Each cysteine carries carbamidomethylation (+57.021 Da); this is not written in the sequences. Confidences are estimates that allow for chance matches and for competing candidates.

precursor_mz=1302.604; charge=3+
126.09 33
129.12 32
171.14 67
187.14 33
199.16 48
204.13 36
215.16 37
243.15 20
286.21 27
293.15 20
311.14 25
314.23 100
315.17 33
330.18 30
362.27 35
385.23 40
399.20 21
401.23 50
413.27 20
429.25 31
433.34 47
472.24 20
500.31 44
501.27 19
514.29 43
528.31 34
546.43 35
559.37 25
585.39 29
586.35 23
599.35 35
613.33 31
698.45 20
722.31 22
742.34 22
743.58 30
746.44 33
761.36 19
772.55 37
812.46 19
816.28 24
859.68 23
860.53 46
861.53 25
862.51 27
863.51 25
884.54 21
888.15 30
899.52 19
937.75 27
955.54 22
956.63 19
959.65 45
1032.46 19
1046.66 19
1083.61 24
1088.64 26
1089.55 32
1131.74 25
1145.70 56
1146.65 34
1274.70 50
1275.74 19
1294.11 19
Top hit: VVDVDALENQFEDEQGEDVGSSGPDEGEVNSLLASKK [confident]
PTMs: none
Formula: C163H257N43O68
Intensity explained: 49%
Backbone bonds with an ion: 20 of 36
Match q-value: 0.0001
Species: Exaiptasia diaphana
Order taken from the database: L7-N9, F11-D18, G23-D25, S31-L32, S35-K37
Fragment ions:
126.09 33 ?
129.12 32 y1-H2O
171.14 67 a2
187.14 33 ?
199.16 48 b2
204.13 36 ?
215.16 37 ?
243.15 20 ?
286.21 27 a3
293.15 20 ?
311.14 25 ?
314.23 100 b3
315.17 33 ?
330.18 30 ?
362.27 35 y3
385.23 40 ?
399.20 21 ?
401.23 50 ?
413.27 20 b4
429.25 31 ?
433.34 47 y4
472.24 20 ?
500.31 44 ?
501.27 19 ?
514.29 43 ?
528.31 34 b5
546.43 35 y5
559.37 25 ?
585.39 29 ?
586.35 23 ?
599.35 35 b6
613.33 31 ?
698.45 20 ?
722.31 22 ?
742.34 22 ?
743.58 30 ?
746.44 33 y7
761.36 19 ?
772.55 37 y15++
812.46 19 ?
816.28 24 ?
859.68 23 y17++
860.53 46 y8
861.53 25 y8 isotope
862.51 27 ?
863.51 25 ?
884.54 21 ?
888.15 30 y18++
899.52 19 ?
937.75 27 y19++
955.54 22 b9
956.63 19 ?
959.65 45 y9
1032.46 19 ?
1046.66 19 ?
1083.61 24 b10
1088.64 26 y10
1089.55 32 ?
1131.74 25 ?
1145.70 56 y11
1146.65 34 y11 isotope
1274.70 50 y12
1275.74 19 y12 isotope
1294.11 19 ?

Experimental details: Derived from Exaiptasia diaphana. The sample: material: host tissue fraction (symbionts removed). Proteins were cut into peptides with trypsin. Instrument used: Orbitrap Fusion Lumos. Fragmentation used: HCD. Low-resolution MS/MS; allow 0.5 m/z on fragment masses.